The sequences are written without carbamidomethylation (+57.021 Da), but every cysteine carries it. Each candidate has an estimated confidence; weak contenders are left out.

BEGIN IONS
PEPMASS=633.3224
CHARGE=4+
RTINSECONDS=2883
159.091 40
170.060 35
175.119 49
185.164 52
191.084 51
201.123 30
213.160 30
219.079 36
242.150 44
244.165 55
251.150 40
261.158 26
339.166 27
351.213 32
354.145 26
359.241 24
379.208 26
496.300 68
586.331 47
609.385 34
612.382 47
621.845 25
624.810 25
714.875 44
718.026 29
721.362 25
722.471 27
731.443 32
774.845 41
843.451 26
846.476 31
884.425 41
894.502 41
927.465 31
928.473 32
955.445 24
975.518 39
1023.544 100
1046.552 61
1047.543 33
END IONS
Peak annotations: 175.119 y1; 359.241 y3; 496.300 y4; 609.385 y5; 722.471 y6; 718.026 y19^3; 242.150 b3; 379.208 b4; 774.845 b15^2; 351.213 a4
Peptide matches: {"AVAHPGYNAATHDQDIM[Oxidation]LLHLAR": "likely, 80%", "AVAHP[Oxidation]GYNAATHDQDIMLLHLAR": "long shot, 10%"}
The site of the modification is ambiguous.
Protein match: Kallikrein-6 (KLK6, A0A6J2EVS8); Protein positions: 94-116; Neutral mass: 2529.260 Da

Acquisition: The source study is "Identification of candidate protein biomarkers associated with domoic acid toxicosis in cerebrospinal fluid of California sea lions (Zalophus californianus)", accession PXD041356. The biological source of the sample is Zalophus californianus. Sample conditions: material: cerebrospinal fluid; setting: stranded animals in rehabilitation, collected post-mortem. Digestion enzyme: trypsin. Tandem mass spectra were obtained on Orbitrap Fusion Lumos.